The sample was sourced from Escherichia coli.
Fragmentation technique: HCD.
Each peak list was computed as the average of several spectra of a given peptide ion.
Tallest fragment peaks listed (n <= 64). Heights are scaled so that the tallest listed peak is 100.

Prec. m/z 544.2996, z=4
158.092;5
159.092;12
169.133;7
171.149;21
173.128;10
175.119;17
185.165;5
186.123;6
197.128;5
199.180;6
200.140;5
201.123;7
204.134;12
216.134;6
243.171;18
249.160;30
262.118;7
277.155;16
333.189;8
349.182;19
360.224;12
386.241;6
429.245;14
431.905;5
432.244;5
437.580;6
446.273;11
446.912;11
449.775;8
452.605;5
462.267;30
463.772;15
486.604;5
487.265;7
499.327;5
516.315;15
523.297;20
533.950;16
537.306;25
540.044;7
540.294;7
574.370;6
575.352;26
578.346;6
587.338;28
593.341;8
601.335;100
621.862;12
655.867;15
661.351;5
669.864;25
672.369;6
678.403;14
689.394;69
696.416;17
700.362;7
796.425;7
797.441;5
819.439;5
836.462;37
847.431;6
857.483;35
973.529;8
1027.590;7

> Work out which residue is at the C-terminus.
Arginine (R).

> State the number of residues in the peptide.
It has 18 residues.

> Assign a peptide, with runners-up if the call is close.
ARRQIGMIFQHFNLLSSR, 0.99

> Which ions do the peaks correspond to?
- 158.09: y1-NH3
- 173.13: internal-LS-CO
- 175.12: y1
- 201.12: internal-LS
- 262.12: internal-FN
- 349.18: y3
- 446.91: b11^3
- 462.27: y4
- 463.77: b8^2
- 487.27: y8^2
- 533.95: b13^3
- 537.31: b9^2
- 540.04: precursor-NH3^4
- 540.29: precursor-NH3^4+i
- 575.35: y5
- 601.34: b10^2
- 661.35: b11-NH3^2
- 669.86: b11^2
- 672.37: y6-NH3
- 689.39: y6
- 796.43: b7-NH3
- 797.44: b7-NH3+i
- 819.44: y7-NH3
- 836.46: y7
- 973.53: y8

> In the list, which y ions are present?
y1, y3, y4, y5, y6, y7 and y8.